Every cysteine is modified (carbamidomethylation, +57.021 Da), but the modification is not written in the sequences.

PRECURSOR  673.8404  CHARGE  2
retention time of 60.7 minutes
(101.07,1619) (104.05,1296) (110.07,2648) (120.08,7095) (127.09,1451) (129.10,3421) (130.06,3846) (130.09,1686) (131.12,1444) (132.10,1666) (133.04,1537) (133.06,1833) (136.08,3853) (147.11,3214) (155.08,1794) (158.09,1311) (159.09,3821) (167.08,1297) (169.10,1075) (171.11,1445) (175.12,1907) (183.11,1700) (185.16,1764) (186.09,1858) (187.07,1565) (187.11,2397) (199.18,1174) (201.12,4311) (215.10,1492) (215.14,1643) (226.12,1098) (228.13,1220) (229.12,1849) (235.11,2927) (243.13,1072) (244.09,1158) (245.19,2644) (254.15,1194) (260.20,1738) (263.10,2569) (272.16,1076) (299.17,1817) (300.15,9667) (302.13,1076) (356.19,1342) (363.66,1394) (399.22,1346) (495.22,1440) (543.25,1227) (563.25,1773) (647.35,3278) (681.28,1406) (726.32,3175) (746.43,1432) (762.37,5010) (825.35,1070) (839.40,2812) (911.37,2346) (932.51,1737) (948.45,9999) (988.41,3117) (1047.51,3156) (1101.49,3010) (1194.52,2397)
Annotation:
- 147.11: y1
- 260.20: y2
- 647.35: y6
- 762.37: y7
- 948.45: y8
- 1047.51: y9
- 187.07: b2
- 300.15: b3
- 399.22: b4
- 129.10: y1-H2O
- 130.09: y1-NH3
- 272.16: a3
- 159.09: immonium W
Putative peptide: ADIVWDGSGWIK
Chance of being right: 99%
Mods: none
Formula: C63H91N15O18
Calculated monoisotopic mass: 1345.6667 Da
Precursor error: -0.3 ppm
Matched intensity: 32%
Cleavages seen: 7 of 11
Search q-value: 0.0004
Protein match: Aminopeptidase (LOC116295370, A0A6P8I2F1)
Protein positions: 594-605
Observed mass: 1345.666 Da
Termini: one end was not made by the enzyme

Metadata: organism=Actinia fragacea. Conditions of this sample: extract: SDT buffer protein extract, trypsin digest. The digest was prepared with trypsin. Instrument = Q Exactive HF; fragmentation = HCD.